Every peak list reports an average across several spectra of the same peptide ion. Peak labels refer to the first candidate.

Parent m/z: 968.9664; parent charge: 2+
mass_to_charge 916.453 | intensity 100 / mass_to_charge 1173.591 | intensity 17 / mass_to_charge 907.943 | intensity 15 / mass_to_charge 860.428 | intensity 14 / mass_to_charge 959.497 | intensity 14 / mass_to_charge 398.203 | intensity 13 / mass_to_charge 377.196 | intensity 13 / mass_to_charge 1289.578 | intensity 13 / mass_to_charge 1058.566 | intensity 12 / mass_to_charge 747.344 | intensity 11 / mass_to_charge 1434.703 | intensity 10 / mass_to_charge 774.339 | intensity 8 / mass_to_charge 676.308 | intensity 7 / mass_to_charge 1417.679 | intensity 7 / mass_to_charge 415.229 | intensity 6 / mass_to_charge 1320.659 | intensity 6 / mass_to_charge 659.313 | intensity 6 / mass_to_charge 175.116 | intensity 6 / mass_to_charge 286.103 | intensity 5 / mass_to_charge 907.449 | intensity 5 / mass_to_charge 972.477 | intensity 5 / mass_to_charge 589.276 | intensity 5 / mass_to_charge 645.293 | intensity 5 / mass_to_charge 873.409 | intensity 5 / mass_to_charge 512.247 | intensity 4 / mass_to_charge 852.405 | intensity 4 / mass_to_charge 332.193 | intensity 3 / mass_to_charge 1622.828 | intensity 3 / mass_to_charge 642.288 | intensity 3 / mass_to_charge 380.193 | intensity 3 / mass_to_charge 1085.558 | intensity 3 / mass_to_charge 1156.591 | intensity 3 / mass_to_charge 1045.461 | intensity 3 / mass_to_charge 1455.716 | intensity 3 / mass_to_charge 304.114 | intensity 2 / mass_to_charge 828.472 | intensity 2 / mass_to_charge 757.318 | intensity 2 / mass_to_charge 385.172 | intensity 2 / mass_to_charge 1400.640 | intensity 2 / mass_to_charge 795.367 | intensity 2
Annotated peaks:
y3 +AMR: 377.196
y5 +PD: 589.276
y6 +S: 676.308
y7 +A: 747.344
y8 +I: 860.428
y9 +V: 959.497
y10 +V: 1058.566
y11 +D: 1173.591
y12 +F: 1320.659
y13 +N: 1434.703
y13-NH3: 1417.679
Best hit: [Carbamidomethyl]-KGEMNFDVVIASPDAMR [0.70] / KGEM[Carbamidomethyl]NFDVVIASPDAMR [0.20]
Protein: Large ribosomal subunit protein uL1 (rplA, P0A7L0)

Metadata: The sample under study is from Escherichia coli. Peptides were fragmented with HCD.